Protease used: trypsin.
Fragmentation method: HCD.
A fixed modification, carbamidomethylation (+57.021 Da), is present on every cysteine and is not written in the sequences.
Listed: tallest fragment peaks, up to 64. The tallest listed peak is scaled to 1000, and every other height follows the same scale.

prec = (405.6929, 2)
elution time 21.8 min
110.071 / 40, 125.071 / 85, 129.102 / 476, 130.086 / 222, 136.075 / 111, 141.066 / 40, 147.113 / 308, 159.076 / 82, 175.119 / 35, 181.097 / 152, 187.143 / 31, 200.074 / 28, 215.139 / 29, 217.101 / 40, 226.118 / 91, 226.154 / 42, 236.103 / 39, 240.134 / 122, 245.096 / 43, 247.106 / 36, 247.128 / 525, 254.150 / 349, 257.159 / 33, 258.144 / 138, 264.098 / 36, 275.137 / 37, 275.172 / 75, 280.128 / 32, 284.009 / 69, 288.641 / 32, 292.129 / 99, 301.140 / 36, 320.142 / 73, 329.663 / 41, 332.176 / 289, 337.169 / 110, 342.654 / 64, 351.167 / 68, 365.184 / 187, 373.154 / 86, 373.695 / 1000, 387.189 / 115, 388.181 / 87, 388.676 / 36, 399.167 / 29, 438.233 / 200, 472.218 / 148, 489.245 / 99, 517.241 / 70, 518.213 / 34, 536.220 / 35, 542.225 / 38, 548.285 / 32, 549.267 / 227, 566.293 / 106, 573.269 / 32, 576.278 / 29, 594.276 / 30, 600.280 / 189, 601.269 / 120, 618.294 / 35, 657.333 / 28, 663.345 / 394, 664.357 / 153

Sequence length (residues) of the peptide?
6 residues.

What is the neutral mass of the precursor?
First m/z − 1.00728, then × 2: 809.371 Da.

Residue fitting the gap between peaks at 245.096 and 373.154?
The peaks are 128.058 apart, matching glutamine (Q) with residue mass 128.059.

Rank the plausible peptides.
* M(ox)PQYQK	99%

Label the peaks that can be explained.
129.10	y1-H2O
130.09	y1-NH3
136.08	immonium Y
147.11	y1
181.10	b2-CH4SO
217.10	a2
245.10	b2
257.16	y2-H2O
258.14	y2-NH3
275.14	y4-NH3²⁺
275.17	y2
332.18	y5²⁺
373.15	b3
373.70	prec-CH4SO²⁺
438.23	y3
472.22	b4-CH4SO
517.24	PQYQ internal
536.22	b4
548.29	y4-H2O
549.27	y4-NH3
566.29	y4
600.28	b5-CH4SO
663.35	y5

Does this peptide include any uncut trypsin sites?
Zero.